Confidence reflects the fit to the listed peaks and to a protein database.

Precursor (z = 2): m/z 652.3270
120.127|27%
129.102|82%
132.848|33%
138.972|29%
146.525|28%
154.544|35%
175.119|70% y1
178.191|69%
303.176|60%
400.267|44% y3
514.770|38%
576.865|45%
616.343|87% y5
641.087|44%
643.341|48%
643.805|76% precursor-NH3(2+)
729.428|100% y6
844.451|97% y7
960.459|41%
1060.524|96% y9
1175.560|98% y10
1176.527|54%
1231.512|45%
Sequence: KDTDDIESPKR
Assignment confidence: confident
Calculated monoisotopic mass: 1302.6416 Da
Error: -1.6 ppm
Share of listed intensity explained: 50%
Protein: LIM and calponin homology domains-containing protein 1 (LIMCH1, Q9UPQ0)
Organism: Homo sapiens

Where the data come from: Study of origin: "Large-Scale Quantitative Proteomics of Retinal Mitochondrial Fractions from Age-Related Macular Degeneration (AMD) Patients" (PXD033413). Derived from Homo sapiens. Digestion: trypsin. Tandem mass spectra were obtained on Orbitrap Fusion Lumos.